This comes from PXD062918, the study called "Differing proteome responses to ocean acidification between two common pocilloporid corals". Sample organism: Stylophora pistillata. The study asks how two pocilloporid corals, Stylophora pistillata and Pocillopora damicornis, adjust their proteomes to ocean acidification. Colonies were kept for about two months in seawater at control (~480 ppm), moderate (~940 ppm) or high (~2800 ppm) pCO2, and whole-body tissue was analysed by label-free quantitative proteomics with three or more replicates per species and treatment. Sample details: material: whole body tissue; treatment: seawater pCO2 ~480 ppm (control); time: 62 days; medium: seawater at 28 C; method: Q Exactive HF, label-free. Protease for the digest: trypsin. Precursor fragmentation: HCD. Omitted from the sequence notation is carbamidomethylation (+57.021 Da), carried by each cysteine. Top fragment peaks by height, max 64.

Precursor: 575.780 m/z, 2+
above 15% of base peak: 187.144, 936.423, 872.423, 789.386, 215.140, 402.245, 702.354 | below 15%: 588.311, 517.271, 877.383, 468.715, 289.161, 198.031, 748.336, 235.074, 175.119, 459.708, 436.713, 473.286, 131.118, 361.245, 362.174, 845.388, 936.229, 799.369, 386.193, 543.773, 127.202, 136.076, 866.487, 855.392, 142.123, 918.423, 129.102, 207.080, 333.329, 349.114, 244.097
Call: TIM[Oxidation]SNADLNR [99%]
Mods: oxidation on M3
Formula: C45H79N15O18S
Share of listed intensity explained: 86%
Organism: Stylophora pistillata
Residues the ladder does not order: T1-I2
Identified fragments:
* 175.119 = y1
* 187.144 = a2
* 207.080 = int(M[Oxidation]S-CO)
* 215.140 = b2
* 235.074 = int(M[Oxidation]S)
* 289.161 = y2
* 362.174 = b3
* 386.193 = y7-H2O²⁺
* 402.245 = y3
* 436.713 = y8-CH4SO²⁺
* 459.708 = y8-H2O²⁺
* 468.715 = y8²⁺
* 517.271 = y4
* 588.311 = y5
* 702.354 = y6
* 789.386 = y7
* 872.423 = y8-CH4SO
* 936.423 = y8